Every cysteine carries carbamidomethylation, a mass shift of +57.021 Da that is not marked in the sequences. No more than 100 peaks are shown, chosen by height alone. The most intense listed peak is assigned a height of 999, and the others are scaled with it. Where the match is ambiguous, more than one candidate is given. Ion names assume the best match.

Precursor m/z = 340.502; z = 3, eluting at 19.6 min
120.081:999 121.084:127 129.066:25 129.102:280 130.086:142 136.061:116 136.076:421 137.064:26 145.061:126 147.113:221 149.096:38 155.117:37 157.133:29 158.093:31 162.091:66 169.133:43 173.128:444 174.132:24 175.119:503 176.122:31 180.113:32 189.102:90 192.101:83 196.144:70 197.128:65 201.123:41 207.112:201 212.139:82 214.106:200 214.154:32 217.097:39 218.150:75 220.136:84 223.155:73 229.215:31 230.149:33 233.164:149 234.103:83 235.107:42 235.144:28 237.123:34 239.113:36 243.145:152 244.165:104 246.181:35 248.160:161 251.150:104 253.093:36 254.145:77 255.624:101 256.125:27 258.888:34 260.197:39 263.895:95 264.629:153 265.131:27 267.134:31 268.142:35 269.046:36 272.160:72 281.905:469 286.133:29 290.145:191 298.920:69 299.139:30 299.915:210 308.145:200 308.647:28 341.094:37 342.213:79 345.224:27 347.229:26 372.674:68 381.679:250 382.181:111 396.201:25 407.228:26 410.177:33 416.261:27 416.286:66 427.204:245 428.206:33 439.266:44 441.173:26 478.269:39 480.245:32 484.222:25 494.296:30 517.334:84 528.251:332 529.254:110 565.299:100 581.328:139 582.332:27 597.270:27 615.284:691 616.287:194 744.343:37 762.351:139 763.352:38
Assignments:
175.119 y1 +R
290.145 y2 +D
427.204 y3 +H
214.106 y3++
528.251 y4 +T
264.629 y4++
615.284 y5 +S
308.145 y5++
762.351 y6 +F
381.679 y6++
145.061 b2 +GS
158.093 y1-NH3
410.177 y3-NH3
255.624 y4-H2O++
597.270 y5-H2O
299.139 y5-H2O++
744.343 y6-H2O
372.674 y6-H2O++
230.149 a3
173.128 int(SI-CO)
201.123 int(SI)
207.112 int(FS-CO)
217.097 int(FS-H2O)
235.107 int(FS)
239.113 int(TH)
253.093 int(HD)
441.173 int(STHD)
120.081 imm(F)
121.084 imm(F) M+1
174.132 int(SI-CO) M+1
176.122 y1 M+1
256.125 y4-H2O++ M+1
265.131 y4++ M+1
308.647 y5++ M+1
382.181 y6++ M+1
428.206 y3 M+1
529.254 y4 M+1
616.287 y5 M+1
763.352 y6 M+1
Putative peptide: GSIFSTHDR (0.99)
Mods: none | Chemical formula: C43H66N14O15 | Share of listed intensity explained: 54% | Bonds covered: 7 of 8 | Source protein: Vacuolar protein sorting/targeting protein VPS10 (PEP1, P32319) | Measured neutral mass: 1018.484 Da

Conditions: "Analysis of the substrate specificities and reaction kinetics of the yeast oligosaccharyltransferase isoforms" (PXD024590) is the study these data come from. The sample derives from Saccharomyces cerevisiae. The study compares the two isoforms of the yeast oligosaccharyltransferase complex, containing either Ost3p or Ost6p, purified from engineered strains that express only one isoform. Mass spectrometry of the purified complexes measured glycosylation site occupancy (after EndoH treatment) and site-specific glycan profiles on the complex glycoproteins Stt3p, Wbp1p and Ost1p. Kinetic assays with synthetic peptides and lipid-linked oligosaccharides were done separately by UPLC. Proteolytic enzyme: trypsin. MS/MS on Q Exactive, fragmentation by HCD.